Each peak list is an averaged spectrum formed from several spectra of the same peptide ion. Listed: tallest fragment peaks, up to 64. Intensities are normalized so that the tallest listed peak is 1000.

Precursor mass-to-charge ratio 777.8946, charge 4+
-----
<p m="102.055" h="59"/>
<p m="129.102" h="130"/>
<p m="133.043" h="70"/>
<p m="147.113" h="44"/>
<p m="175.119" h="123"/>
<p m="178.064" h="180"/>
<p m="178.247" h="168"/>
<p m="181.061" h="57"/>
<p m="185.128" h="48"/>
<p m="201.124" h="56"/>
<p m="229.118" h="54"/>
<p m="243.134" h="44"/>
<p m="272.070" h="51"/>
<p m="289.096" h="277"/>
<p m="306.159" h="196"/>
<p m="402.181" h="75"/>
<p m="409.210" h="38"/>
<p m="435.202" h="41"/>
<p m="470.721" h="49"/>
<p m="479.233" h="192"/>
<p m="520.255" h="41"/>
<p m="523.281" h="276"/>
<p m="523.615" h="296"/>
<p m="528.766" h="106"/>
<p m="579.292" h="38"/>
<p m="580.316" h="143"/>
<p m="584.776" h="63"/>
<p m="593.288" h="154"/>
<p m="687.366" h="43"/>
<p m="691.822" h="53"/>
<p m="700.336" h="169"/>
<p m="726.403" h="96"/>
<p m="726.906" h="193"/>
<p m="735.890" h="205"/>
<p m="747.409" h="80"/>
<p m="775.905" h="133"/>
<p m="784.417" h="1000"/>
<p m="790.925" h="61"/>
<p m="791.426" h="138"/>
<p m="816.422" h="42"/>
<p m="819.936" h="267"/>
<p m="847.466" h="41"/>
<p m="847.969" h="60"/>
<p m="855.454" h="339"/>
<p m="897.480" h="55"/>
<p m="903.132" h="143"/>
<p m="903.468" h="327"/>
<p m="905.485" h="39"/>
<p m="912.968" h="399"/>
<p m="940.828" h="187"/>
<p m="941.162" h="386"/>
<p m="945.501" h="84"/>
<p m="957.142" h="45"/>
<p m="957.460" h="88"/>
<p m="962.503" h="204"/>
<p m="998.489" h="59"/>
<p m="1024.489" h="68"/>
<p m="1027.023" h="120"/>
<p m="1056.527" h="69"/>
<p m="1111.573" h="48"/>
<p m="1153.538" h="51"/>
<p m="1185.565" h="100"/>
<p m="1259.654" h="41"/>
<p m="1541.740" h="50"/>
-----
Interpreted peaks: 175.119 = y1 +R, 306.159 = y2 +M, 435.202 = y3 +E, 580.316 = y9++, 687.366 = y11++ +VD, 735.890 = y12++ +P, 784.417 = y13++ +P, 523.281 = y13+++, 819.936 = y14++ +A, 855.454 = y15++ +A, 912.968 = y16++ +D, 962.503 = y17++ +V, 1027.023 = y18++ +E, 903.132 = y24+++, 940.828 = y25+++ +L, 289.096 = b2 +C[+57.0215]Q, 402.181 = b3 +L, 957.460 = b8, 479.233 = b8++, 1056.527 = b9 +V, 528.766 = b9++, 1185.565 = b10 +E, 593.288 = b10++, 700.336 = b12++ +VD, 1541.740 = b14 +AA, 775.905 = y13-NH3++, 1259.654 = y22-NH3++, 272.070 = b2-NH3, 470.721 = b8-NH3++, 520.255 = b9-NH3++, 584.776 = b10-NH3++, 691.822 = b12-NH3++, 133.043 = a1, 201.124 = internal-VE-CO, 229.118 = internal-VE, 243.134 = internal-LE, 409.210 = internal-PPVD, 102.055 = Imm-E, 523.615 = y13+++ M+1, 903.468 = y24+++ M+1, 941.162 = y25+++ M+1
Peptide matches:
- C[+57.0215]QLGDRLNVEVDAAPPVDLNRVLEEMR - 99%
From protein: Keratin, type I cuticular Ha5 (KRT35, Q92764) | Protein's organism: Homo sapiens | Residues whose order the peaks leave open: C1-Q2, G4-N8, V17-D18, L19-E24

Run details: Species sampled: Homo sapiens. For these spectra the fragmentation method was HCD.